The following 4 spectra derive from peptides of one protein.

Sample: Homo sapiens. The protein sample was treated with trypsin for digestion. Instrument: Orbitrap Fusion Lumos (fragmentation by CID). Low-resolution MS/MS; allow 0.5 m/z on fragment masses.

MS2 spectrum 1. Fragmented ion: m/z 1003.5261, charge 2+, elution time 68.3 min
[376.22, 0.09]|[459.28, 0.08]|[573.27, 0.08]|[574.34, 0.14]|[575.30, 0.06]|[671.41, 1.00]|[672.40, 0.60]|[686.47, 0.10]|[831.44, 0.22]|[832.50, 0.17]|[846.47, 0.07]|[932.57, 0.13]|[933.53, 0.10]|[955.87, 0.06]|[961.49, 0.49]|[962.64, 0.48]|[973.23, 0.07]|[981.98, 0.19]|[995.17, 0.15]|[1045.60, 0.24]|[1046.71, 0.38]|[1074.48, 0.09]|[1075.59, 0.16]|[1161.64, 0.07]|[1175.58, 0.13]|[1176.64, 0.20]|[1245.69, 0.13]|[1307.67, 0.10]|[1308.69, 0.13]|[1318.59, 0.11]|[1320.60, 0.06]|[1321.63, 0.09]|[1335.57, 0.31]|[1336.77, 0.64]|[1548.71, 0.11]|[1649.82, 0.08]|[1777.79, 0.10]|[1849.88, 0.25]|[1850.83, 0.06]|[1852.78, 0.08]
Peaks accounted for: y1 = 376.22; y3 = 574.34; y4 = 671.41; y5 = 831.44; y6 = 932.57; y7 = 1045.60; y9 = 1320.60; b5 = 573.27; b6 = 686.47; b7 = 846.47; b8 = 961.49; b9 = 1074.48; b10 = 1175.58; b11 = 1335.57; b11-NH3 = 1318.59; a11 = 1307.67; y3 isotope = 575.30
Match: [+229.1629]-GATGGLC[+57.0215]DLTC[+57.0215]PPTK[+229.1629] (confident)

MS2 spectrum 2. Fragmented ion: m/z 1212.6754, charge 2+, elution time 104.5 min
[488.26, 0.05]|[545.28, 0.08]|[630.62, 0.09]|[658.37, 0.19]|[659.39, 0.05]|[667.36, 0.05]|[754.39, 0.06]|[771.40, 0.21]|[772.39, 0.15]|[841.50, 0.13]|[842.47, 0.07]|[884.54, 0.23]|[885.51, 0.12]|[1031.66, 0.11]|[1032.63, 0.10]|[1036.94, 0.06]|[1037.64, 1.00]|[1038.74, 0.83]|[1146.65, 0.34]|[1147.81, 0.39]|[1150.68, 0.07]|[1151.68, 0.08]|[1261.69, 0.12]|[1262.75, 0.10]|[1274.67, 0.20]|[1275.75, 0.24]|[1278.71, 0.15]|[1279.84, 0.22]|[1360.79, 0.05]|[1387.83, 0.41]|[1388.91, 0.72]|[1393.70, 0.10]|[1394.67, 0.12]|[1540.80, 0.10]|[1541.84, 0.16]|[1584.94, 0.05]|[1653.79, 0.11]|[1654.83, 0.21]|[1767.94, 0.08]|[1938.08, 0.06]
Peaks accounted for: y4 = 667.36; y5 = 754.39; y6 = 841.50; y8 = 1037.64; y9 = 1150.68; y10 = 1278.71; y11 = 1393.70; y12 = 1540.80; y13 = 1653.79; b2 = 488.26; b3 = 545.28; b4 = 658.37; b5 = 771.40; b6 = 884.54; b7 = 1031.66; b8 = 1146.65; b9 = 1274.67; b10 = 1387.83; y10-NH3 = 1261.69; b4 isotope = 659.39; y6 isotope = 842.47; b6 isotope = 885.51; y8 isotope = 1038.74; y10-NH3 isotope = 1262.75
Match: [+229.1629]-EEGLILFDQIPVSSGFSK[+229.1629] (confident)

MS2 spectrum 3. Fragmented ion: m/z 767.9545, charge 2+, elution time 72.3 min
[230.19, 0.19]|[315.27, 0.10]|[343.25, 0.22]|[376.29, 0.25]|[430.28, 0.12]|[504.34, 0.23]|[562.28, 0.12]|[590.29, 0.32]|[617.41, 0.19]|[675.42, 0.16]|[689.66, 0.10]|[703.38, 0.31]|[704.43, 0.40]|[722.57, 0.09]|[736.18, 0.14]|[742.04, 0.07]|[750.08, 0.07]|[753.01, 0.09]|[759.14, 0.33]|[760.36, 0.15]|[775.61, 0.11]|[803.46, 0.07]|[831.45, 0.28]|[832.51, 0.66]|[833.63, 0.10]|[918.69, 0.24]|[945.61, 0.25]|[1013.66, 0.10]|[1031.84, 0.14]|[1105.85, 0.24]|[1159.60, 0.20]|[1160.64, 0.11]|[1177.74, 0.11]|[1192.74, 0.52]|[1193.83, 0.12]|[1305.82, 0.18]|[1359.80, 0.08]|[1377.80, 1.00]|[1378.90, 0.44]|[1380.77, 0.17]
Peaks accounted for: y1 = 376.29; y2 = 504.34; y3 = 617.41; y4 = 704.43; y5 = 775.61; y6 = 832.51; y7 = 945.61; y9 = 1192.74; b1 = 343.25; b2 = 430.28; b3 = 590.29; b4 = 703.38; b6 = 831.45; b9 = 1159.60; a1 = 315.27; a3 = 562.28; a4 = 675.42; a6 = 803.46; precursor-H2O++ = 759.14; y6 isotope = 833.63; b9 isotope = 1160.64; y9 isotope = 1193.83
Match: [+229.1629]-LSC[+57.0215]LGASLQK[+229.1629] (confident)

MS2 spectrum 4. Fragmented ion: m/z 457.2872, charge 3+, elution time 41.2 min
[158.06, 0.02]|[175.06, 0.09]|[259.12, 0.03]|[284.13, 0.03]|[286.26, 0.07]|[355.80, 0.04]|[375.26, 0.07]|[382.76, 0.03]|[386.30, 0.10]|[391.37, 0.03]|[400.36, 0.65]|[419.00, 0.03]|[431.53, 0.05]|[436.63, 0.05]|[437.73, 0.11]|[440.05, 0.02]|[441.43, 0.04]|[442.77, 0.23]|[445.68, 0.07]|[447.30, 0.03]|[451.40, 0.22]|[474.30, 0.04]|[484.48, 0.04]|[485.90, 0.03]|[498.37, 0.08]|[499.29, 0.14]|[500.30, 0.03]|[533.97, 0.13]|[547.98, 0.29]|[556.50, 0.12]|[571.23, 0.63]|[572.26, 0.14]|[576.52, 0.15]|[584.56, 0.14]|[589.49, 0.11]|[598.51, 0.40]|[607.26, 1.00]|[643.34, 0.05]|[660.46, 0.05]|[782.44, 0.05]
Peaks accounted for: y1 = 175.06; y3 = 375.26; y4 = 474.30; y5 = 571.23; y5++ = 286.26; y9++ = 485.90; b3 = 499.29; b4 = 556.50; b5 = 643.34; b8++ = 498.37; b9++ = 547.98; b10++ = 598.51; y1-NH3 = 158.06; b6-NH3 = 782.44; b10-H2O++ = 589.49; b6++ or b2 = 400.36; precursor-H2O+++ = 451.40; b3 isotope = 500.30; y5 isotope = 572.26
Match: [+229.1629]-GLVGSRPVVTR (confident)

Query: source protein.
Mucin-5B (MUC5B, Q9HC84).